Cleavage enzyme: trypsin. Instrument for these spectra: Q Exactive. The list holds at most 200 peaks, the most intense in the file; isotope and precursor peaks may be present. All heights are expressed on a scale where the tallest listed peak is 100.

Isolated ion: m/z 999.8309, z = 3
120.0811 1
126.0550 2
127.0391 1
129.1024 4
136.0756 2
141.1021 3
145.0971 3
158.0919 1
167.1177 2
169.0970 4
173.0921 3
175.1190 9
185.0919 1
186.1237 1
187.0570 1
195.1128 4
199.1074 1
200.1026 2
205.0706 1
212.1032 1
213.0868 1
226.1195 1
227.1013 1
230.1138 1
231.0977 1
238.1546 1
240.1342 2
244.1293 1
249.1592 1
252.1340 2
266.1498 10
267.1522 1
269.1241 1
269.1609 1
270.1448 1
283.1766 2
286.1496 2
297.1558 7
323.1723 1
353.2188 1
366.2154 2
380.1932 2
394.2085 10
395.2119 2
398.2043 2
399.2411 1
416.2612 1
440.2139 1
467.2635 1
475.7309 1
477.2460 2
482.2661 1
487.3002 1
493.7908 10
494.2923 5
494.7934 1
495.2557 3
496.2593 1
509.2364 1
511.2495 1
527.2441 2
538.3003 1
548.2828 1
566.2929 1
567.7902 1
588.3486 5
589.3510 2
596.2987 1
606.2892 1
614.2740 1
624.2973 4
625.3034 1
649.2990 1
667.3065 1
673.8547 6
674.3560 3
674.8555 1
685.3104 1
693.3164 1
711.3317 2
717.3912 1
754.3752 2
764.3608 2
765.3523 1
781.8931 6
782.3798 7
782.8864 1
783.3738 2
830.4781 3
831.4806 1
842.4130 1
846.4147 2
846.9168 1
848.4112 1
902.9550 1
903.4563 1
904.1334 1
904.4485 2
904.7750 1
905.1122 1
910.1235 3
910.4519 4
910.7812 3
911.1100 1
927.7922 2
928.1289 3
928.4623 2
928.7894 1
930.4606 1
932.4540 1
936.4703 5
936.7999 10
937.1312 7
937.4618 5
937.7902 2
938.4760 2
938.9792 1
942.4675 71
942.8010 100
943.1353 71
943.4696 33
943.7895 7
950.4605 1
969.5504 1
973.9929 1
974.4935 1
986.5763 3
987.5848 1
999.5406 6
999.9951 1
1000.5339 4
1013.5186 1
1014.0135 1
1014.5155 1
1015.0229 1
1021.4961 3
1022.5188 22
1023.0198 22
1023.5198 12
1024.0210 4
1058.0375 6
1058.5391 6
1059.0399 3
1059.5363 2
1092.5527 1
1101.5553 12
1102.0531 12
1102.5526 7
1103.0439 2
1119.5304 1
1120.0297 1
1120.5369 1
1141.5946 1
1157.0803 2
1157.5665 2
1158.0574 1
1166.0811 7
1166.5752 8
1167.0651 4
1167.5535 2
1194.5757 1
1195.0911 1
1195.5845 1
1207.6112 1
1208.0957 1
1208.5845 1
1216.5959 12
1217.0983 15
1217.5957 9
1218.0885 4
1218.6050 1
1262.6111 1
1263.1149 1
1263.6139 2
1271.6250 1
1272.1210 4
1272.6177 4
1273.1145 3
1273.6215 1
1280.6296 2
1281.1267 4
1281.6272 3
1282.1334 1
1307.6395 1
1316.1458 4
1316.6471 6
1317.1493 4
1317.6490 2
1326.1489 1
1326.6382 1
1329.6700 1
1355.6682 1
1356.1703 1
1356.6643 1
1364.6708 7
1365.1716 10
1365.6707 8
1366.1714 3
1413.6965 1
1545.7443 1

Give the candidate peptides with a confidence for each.
TAPPAQTESAPAAIESESTGDRLETALQR
ID confidence: 0.99

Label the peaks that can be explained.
[(942.8010, "y27+++ isotope"), (943.1353, "y27+++ 2nd isotope"), (942.4675, "y27+++"), (943.4696, "y27+++ 3rd isotope"), (1022.5188, "y19++"), (1023.0198, "y19++ isotope"), (1217.0983, "y23++ isotope"), (1216.5959, "y23++"), (1101.5553, "y21++"), (1102.0531, "y21++ isotope"), (1023.5198, "y19++ 2nd isotope"), (1365.1716, "y26++ isotope"), (493.7908, "y8++"), (266.1498, "internal APP"), (394.2085, "internal PPAQ"), (1217.5957, "y23++ 2nd isotope"), (175.1190, "y1"), (1365.6707, "y26++ 2nd isotope"), (1166.5752, "y22++ isotope"), (297.1558, "internal PAQ"), (1102.5526, "y21++ 2nd isotope"), (1364.6708, "y26++"), (1166.0811, "y22++"), (1316.6471, "y25++ isotope"), (673.8547, "y12++"), (1058.0375, "y20++"), (1058.5391, "y20++ isotope"), (781.8931, "y14++"), (588.3486, "y5"), (494.2923, "y8++ isotope"), (169.0970, "internal AP"), (1316.1458, "y25++"), (1272.1210, "y24-NH3++"), (910.4519, "y26+++ isotope"), (1272.6177, "y24-NH3++ isotope"), (195.1128, "internal PP"), (1281.1267, "y24++ isotope"), (624.2973, "internal PPAQTE"), (1317.1493, "y25++ 2nd isotope"), (1218.0885, "y23++ 3rd isotope"), (1024.0210, "y19++ 3rd isotope"), (1059.0399, "y20++ 2nd isotope"), (910.1235, "y26+++"), (1366.1714, "y26++ 3rd isotope"), (141.1021, "internal AP-CO"), (674.3560, "y12++ isotope"), (173.0921, "b2"), (986.5763, "y8"), (495.2557, "internal PPAQT"), (145.0971, "a2"), (910.7812, "y26+++ 2nd isotope"), (1273.1145, "y24-NH3++ 2nd isotope"), (1281.6272, "y24++ 2nd isotope"), (830.4781, "y7"), (1280.6296, "y24++"), (395.2119, "internal PPAQ isotope"), (1157.5665, "y22-NH3++"), (1317.6490, "y25++ 3rd isotope"), (286.1496, "y2-NH3"), (240.1342, "internal APA"), (200.1026, "internal AQ"), (167.1177, "internal PP-CO"), (1157.0803, "y22-H2O++"), (846.4147, "y15++"), (398.2043, "internal PAQT"), (1059.5363, "y20++ 3rd isotope"), (589.3510, "y5 isotope"), (252.1340, "b3-H2O"), (527.2441, "internal PAQTE"), (1014.0135, "y19-H2O++ isotope"), (487.3002, "y4"), (987.5848, "y8 isotope"), (494.7934, "y8++ 2nd isotope"), (566.2929, "b6"), (267.1522, "internal APP isotope"), (717.3912, "y6"), (903.4563, "y16++ isotope"), (1141.5946, "y10-NH3"), (1013.5186, "y19-H2O++"), (902.9550, "y16++"), (212.1032, "internal QT-H2O"), (846.9168, "y15++ isotope"), (1356.1703, "y26-H2O++ isotope"), (625.3034, "internal PPAQTE isotope"), (1329.6700, "y12-NH3"), (270.1448, "b3"), (1271.6250, "y24-H2O++"), (1208.0957, "y23-NH3++"), (973.9929, "y18++"), (969.5504, "y8-NH3"), (911.1100, "y26+++ 3rd isotope"), (231.0977, "internal TE"), (1282.1334, "y24++ 3rd isotope"), (974.4935, "y18++ isotope"), (1356.6643, "y26-H2O++ 2nd isotope"), (213.0868, "internal TE-H2O"), (831.4806, "y7 isotope"), (1092.5527, "y21-H2O++"), (1355.6682, "y26-H2O++"), (1273.6215, "y24-NH3++ 3rd isotope"), (1015.0229, "y19-H2O++ 3rd isotope"), (230.1138, "internal QT"), (538.3003, "a6"), (674.8555, "y12++ 2nd isotope"), (1545.7443, "y14-NH3"), (158.0919, "y1-NH3"), (1014.5155, "y19-H2O++ 2nd isotope"), (416.2612, "y3"), (496.2593, "internal PPAQT isotope"), (353.2188, "internal PAAI"), (1307.6395, "y25-NH3++"), (614.2740, "internal PAQTES"), (548.2828, "b6-H2O")]